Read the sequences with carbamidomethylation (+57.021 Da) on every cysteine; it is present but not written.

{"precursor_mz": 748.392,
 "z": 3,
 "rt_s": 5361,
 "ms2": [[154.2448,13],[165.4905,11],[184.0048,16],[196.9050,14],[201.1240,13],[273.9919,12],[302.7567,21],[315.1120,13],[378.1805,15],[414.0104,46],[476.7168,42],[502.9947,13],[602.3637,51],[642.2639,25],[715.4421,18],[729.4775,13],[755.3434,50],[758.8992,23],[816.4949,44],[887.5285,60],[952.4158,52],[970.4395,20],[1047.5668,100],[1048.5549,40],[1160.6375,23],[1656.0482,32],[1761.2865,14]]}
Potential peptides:
- HQFNDLQSLLCATLQSVLR (0.99)
Modified residues: only the fixed ones
Molecular formula: C97H159N29O30S
Intensity explained: 64%
Bond coverage: 9 of 18
Source protein: Importin subunit beta (Fs(2)Ket, O18388)
Position in protein: 580-598
Organism: Drosophila melanogaster
Observed mass: 2242.154 Da
Fragment annotation:
m/z 602.3637: y5
m/z 715.4421: y6
m/z 816.4949: y7
m/z 887.5285: y8
m/z 1047.5668: y9
m/z 1160.6375: y10
m/z 642.2639: b5
m/z 755.3434: b6
m/z 378.1805: b6++
m/z 970.4395: b8
m/z 952.4158: b8-H2O
m/z 476.7168: b8-H2O++
m/z 201.1240: internal SL

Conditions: The biological source of the sample is Drosophila melanogaster. The sample: material: flight muscle. The proteins underwent trypsin digestion. Data were collected with HCD fragmentation on Q Exactive HF.